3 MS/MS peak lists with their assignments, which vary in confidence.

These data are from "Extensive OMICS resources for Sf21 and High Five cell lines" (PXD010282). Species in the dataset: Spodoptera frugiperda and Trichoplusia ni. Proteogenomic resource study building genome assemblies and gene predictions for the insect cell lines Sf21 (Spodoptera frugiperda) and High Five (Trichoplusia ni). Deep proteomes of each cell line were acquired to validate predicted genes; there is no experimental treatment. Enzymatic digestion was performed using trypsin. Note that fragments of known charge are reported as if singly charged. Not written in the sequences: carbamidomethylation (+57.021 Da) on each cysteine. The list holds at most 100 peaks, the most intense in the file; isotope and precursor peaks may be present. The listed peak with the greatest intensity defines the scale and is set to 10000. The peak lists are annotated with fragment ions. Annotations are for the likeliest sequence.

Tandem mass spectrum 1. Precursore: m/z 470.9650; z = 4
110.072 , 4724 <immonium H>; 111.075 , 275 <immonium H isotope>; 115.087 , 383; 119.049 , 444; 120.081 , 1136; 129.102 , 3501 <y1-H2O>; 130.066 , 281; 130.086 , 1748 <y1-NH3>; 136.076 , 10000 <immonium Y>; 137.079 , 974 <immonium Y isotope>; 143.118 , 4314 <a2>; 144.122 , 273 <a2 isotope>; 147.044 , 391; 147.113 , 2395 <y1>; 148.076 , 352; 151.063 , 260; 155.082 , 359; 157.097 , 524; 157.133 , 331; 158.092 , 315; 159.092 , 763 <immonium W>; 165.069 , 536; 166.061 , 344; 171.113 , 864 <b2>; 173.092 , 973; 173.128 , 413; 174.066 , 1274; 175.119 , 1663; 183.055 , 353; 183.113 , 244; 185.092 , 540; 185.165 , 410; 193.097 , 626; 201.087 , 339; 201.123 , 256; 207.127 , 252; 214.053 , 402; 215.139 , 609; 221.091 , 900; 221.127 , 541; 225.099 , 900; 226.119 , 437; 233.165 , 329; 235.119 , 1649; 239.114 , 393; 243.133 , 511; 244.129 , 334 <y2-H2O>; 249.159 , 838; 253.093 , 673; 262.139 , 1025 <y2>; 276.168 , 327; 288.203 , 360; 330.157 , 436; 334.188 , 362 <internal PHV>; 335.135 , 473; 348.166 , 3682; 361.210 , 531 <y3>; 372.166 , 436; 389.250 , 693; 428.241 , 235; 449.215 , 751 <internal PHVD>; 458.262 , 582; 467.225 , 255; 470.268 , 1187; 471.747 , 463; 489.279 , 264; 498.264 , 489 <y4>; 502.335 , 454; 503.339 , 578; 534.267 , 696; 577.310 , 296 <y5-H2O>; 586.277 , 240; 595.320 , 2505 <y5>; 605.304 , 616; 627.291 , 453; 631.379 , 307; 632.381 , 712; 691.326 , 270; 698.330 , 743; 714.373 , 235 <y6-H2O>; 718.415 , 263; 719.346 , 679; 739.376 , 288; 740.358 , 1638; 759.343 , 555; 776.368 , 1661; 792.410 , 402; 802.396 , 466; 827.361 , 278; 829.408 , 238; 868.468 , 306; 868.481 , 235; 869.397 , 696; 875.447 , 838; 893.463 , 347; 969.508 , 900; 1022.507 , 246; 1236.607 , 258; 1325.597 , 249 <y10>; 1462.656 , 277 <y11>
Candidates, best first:
#1 AVTM[Oxidation]HDEYWHPHVDK, probability 0.98
Modified residues: oxidation on M4
Matched intensity: 45%
Protein's organism: Spodoptera frugiperda

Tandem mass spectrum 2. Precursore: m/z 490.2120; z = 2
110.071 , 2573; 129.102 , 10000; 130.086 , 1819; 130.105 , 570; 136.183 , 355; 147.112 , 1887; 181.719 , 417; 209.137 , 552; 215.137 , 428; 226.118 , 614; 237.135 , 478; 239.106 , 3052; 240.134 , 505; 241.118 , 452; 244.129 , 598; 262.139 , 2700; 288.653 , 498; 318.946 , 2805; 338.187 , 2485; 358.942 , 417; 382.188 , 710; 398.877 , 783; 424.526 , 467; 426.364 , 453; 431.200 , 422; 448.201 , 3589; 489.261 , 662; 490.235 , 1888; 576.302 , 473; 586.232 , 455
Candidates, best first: no peptide assigned

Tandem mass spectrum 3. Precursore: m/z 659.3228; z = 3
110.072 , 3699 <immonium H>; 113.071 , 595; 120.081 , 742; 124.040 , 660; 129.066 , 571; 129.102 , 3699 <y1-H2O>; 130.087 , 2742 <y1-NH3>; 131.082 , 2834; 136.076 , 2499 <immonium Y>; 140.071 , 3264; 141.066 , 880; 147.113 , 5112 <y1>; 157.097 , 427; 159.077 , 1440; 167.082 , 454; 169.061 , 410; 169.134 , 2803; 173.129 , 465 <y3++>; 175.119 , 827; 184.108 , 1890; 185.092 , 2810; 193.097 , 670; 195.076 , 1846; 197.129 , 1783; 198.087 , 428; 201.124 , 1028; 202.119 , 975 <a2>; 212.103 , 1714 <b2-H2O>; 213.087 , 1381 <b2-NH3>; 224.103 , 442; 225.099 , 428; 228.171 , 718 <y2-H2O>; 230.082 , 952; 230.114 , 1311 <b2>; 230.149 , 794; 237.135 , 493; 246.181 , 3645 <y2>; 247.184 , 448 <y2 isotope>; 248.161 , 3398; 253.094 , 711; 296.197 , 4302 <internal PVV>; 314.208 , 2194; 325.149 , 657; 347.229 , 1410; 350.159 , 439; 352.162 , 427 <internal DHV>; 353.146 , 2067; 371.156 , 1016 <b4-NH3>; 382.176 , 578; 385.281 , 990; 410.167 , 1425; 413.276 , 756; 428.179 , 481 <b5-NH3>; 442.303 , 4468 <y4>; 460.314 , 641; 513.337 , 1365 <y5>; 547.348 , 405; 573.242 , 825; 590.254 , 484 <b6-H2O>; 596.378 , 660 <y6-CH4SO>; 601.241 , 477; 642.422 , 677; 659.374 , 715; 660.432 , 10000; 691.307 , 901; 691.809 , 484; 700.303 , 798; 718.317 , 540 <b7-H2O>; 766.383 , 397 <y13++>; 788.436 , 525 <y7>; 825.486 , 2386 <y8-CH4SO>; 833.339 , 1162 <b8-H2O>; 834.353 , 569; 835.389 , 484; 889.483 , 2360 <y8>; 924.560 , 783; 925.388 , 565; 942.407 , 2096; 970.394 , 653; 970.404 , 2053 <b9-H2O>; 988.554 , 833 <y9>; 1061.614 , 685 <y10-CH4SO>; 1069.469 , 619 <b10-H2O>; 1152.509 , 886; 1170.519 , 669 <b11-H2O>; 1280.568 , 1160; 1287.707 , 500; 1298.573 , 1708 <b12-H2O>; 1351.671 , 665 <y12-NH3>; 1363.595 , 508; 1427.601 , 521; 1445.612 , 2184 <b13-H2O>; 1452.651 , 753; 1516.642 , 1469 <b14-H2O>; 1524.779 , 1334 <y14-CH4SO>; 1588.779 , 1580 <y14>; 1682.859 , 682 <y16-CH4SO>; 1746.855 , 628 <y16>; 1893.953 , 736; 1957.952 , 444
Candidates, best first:
#1 QTGTGYQDHVTQM[Oxidation]APVVK, probability 0.99
Modified residues: oxidation on M13
Matched intensity: 48%